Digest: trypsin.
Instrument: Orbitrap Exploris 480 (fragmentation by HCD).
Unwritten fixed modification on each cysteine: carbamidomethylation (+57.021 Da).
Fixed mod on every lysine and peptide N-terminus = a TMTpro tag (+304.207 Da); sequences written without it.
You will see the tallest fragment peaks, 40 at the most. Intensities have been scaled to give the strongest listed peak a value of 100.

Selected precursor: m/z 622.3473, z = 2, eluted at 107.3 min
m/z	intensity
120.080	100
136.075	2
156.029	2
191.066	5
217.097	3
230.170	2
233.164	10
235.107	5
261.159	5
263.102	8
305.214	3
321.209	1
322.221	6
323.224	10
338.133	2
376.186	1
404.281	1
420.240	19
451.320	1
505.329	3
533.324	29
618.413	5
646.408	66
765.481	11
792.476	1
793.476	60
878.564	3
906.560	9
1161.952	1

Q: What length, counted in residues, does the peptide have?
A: The peptide is 8 residues long.

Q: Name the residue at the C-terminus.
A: It is glycine (G).

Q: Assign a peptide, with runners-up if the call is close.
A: DILFLFDG - high, 99%

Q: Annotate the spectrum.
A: 191.066 (y2); 338.133 (y3); 420.240 (b1); 533.324 (b2); 646.408 (b3); 793.476 (b4); 906.560 (b5); 505.329 (a2); 618.413 (a3); 765.481 (a4); 878.564 (a5); 233.164 (int(LF-CO)); 235.107 (int(FD-CO)); 261.159 (int(LF)); 263.102 (int(FD)); 376.186 (int(LFD)); 120.080 (immonium F); 305.214 (cleaved tag)

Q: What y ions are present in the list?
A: y2 and y3.